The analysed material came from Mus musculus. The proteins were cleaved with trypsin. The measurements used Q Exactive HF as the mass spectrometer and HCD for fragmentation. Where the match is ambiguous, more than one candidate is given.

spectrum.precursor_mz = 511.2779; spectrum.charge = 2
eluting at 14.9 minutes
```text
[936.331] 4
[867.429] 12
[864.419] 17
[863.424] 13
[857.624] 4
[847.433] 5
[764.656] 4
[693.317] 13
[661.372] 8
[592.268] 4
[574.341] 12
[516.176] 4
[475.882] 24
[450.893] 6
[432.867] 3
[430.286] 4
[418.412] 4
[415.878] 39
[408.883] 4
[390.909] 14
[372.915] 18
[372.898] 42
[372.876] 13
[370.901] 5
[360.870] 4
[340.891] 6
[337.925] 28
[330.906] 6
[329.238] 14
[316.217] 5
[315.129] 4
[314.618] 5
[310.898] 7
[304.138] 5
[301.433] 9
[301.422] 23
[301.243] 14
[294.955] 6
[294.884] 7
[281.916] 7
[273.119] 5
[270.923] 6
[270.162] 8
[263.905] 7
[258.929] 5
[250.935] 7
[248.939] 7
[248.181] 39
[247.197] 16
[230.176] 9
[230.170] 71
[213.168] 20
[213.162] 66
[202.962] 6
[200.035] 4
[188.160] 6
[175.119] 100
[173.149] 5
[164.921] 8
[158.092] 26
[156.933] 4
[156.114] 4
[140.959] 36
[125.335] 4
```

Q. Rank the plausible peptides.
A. (tmt)-VTSGSADR (fairly confident, 95%)

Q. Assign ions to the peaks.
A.
175.119 → y(1)
592.268 → y(6)
693.317 → y(7)
329.238 → b(1)
430.286 → b(2)
574.341 → b(4)
661.372 → b(5)
847.433 → b(7)
158.092 → y(1)-17
273.119 → y(2)-17
301.243 → a(1)
230.170 → cleaved tag